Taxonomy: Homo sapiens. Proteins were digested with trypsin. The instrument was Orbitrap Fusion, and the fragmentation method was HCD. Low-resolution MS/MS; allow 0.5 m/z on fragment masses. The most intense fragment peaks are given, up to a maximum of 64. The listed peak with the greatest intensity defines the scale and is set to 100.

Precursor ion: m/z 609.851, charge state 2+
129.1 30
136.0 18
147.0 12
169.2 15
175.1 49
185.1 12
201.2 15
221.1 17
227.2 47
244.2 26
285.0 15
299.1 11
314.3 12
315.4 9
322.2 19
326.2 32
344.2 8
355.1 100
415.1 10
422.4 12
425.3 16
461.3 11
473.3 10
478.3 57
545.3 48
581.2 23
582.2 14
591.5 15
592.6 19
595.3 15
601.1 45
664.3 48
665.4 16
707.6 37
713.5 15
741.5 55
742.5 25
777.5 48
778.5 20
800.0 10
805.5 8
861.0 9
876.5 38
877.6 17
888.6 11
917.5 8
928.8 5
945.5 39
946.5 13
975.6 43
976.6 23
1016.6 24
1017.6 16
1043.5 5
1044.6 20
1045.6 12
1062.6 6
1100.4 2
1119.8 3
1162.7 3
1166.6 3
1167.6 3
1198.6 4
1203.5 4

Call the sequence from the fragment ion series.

The 2+ precursor at m/z 609.851 corresponds to a neutral mass of 1217.687 Da.

Reading from the C-terminal end, the y series starts at water plus a proton (19.018):
y1 175.1: +156.1 = R
y 478.3: +303.2 = possibly F + R, or M(+15.99) + R
y 664.3: +186.0 = possibly W, or A + D, or E + G, or S + V
y 777.5: +113.2 = L/I
y 876.5: +99.0 = V
y 975.6: +99.1 = V
What remains between the final y ion and the whole peptide (MH+)? 243.1 = possibly D + K/Q, or E + N, or G + W, or R + S

b series (read from the N-terminus; start 1.007, a proton):
b2 244.2: +243.2 = possibly D + K/Q, or E + N, or G + W, or R + S
b 741.5: +497.3 = an unread stretch
b 888.6: +147.1 = F
b 945.5: +56.9 = G
b 1044.6: +99.1 = V
Last b ion to whole peptide (MH+, less water): 156.1 = R

That gives (243.2 Da)VVL(186.0 Da)FGVR; these steps do not settle the rest. Leu and Ile weigh the same, so both are written L.

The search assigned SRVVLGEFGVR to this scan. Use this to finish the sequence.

Gap 243.2 -> SR (243.133)
Gap 186.0 -> GE (186.064)
Its calculated mass is 1217.688 Da, and the precursor gives 1217.687.

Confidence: 99%
Ions assigned: 478.3 = y4; 741.5 = b7; 175.1 = y1; 664.3 = y6; 777.5 = y7; 227.2 = b2-17; 601.1 = precursor-18(2+); 975.6 = y9; 945.5 = b9; 876.5 = y8; 326.2 = b3-17; 244.2 = b2; 742.5 = b7 iso1; 1016.6 = a10; 976.6 = y9 iso1; 1044.6 = b10; 778.5 = y7 iso1; 877.6 = y8 iso1; 665.4 = y6 iso1; 425.3 = b4-17; 713.5 = a7; 595.3 = b6-17; 946.5 = b9 iso1; 1045.6 = b10 iso1; 314.3 = y3-17; 461.3 = y4-17; 888.6 = b8; 473.3 = b9(2+); 917.5 = a9